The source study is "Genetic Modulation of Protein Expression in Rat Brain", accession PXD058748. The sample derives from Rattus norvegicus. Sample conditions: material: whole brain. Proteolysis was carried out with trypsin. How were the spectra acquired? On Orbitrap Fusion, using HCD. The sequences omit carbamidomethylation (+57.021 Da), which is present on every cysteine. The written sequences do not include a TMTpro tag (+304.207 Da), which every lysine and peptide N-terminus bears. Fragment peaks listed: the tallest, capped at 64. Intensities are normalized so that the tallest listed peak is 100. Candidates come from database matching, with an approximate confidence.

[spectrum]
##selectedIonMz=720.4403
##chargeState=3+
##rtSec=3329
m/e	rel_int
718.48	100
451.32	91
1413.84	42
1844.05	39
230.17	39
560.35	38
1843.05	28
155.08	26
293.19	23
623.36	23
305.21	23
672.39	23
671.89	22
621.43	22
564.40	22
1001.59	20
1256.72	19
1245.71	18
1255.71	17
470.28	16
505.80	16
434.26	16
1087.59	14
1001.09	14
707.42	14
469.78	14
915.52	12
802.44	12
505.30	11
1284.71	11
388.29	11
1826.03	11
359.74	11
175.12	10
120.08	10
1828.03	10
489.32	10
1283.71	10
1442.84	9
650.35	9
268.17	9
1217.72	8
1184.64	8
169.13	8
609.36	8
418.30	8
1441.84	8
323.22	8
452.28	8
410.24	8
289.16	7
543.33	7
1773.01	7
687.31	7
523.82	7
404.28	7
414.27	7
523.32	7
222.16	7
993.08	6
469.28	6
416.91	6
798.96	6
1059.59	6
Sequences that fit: {"ETQRLLAEPVPGIK": "99%"}
Monoisotopic mass: 2158.2971 Da
Intensity explained: 46%
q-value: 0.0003
Fragment matches:
int. PGI 268.17
tag ion 305.21
y4++ 359.74
b4++ 410.24
b1 434.26
y1 451.32
b6++ 523.32
b6++ 13C 523.82
y2 564.40
y3 621.43
b8++ 623.36
b9++ 671.89
b9++ 13C 672.39
y4 718.48
b4-NH3 802.44
b5-NH3 915.52
a8 1217.72
b8 1245.71
a10 1413.84
b10 1441.84
b10 13C 1442.84